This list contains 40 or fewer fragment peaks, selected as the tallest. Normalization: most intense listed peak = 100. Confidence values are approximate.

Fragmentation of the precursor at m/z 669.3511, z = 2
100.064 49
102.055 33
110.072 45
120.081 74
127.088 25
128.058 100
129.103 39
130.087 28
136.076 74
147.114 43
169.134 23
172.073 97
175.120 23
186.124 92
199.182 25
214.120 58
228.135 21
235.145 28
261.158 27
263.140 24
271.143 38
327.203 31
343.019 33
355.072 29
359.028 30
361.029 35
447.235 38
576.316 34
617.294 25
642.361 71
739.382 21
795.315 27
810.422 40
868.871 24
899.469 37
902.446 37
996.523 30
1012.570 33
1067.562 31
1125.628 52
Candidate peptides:
#1 GNVASVYSIWNK - 0.99
Molecular formula: C61H92N16O18
Calculated mass: 1336.6776 Da
Error: +7.5 ppm
Matched intensity: 30%
Bonds covered: 7 of 11
Protein: Cytochrome B pre-mRNA-processing protein 1 (CBP1, P07252)
Residues whose order the peaks leave open: G1-N2, S5-V6, Y7-I9
Assigned peaks: 129.103 [y1-H2O], 130.087 [y1-NH3], 136.076 [Y immonium], 147.114 [y1], 172.073 [b2], 261.158 [y2], 271.143 [b3], 447.235 [y3], 810.422 [y6], 996.523 [y8], 1067.562 [y9]

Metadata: Origin (species): Saccharomyces cerevisiae. Digestion enzyme: trypsin. The peptide ions were fragmented by HCD.